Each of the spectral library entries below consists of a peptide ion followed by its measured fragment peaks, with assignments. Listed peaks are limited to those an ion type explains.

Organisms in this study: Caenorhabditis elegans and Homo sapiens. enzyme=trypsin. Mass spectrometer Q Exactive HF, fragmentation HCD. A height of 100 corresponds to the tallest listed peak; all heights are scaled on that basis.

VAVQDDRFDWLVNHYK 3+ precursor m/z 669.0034
143.118 = 86 [a2]
147.113 = 35 [y1]
159.091 = 27 [immonium W]
171.113 = 100 [b2]
224.115 = 13 [int(NH-CO)]
228.134 = 16 [int(VQ)]
244.093 = 17 [int(QD)]
252.109 = 19 [int(NH)]
270.182 = 11 [b3]
301.129 = 17 [int(HY)]
310.175 = 33 [y2]
447.236 = 30 [y3]
561.280 = 28 [y4]
660.349 = 27 [y5]
689.355 = 10 [y10^2]
738.369 = 10 [y11-NH3^2]
746.870 = 21 [y11^2]
773.421 = 14 [y6]
804.389 = 19 [y12^2]
859.907 = 21 [y13-NH3^2]
868.411 = 34 [y13^2]
909.439 = 10 [y14-NH3^2]
917.948 = 32 [y14^2]
944.957 = 12 [y15-NH3^2]
953.470 = 29 [y15^2]
959.505 = 10 [y7]
1046.492 = 18 [b9]
How sure: firm

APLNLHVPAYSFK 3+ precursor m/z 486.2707
110.072 = 100 [immonium H]
120.081 = 93 [immonium F]
129.102 = 58 [y1-H2O]
130.087 = 35 [y1-NH3]
136.076 = 50 [immonium Y]
141.102 = 50 [a2]
147.113 = 52 [y1]
169.097 = 44 [b2]
183.150 = 28 [int(PL-CO)]
197.129 = 13 [int(VP)]
200.141 = 11 [int(LN-CO)]
211.144 = 19 [int(PL)]
228.135 = 24 [int(LN)]
237.135 = 14 [int(HV)]
251.151 = 8 [int(LH)]
294.181 = 23 [y2]
323.692 = 13 [b6^2]
325.188 = 34 [int(PLN)]
332.160 = 15 [int(PAY)]
356.688 = 42 [y6^2]
365.196 = 10 [int(NLH)]
381.214 = 26 [y3]
419.193 = 11 [int(PAYS)]
438.272 = 19 [int(PLNL)]
474.754 = 10 [y8^2]
478.279 = 10 [int(LNLH)]
509.312 = 10 [b5]
544.279 = 21 [y4]
575.330 = 31 [int(PLNLH)]
588.319 = 8 [y10^2]
615.313 = 18 [y5]
618.377 = 8 [a6]
646.368 = 18 [b6]
674.403 = 10 [int(PLNLHV)]
712.367 = 92 [y6]
811.441 = 12 [y7]
How sure: firm